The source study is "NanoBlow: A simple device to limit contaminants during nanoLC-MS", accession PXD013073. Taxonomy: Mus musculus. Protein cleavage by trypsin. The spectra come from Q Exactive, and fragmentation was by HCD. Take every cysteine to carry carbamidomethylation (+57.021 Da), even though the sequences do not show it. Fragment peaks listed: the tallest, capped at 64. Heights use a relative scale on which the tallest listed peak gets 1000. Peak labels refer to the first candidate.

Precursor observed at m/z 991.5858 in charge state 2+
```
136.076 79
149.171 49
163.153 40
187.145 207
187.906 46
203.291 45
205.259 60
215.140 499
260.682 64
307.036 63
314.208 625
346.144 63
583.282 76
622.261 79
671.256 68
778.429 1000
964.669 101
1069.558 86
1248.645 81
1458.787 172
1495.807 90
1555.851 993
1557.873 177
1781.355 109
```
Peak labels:
1248.645: y11
1458.787: y13 +PL
1555.851: y14 +P
778.429: y14 2+
215.140: b2 +TI
314.208: b3 +V
187.145: a2
Putative IDs: {"TIVLPPLTDQTMIGTLLR": "highly likely, 90%"}
Mods: none
Error: +14.6 ppm
Bonds covered: 5 of 17
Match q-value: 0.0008
Protein: Protein unc-13 homolog A (Unc13a, Q4KUS2)
Taxon: Mus musculus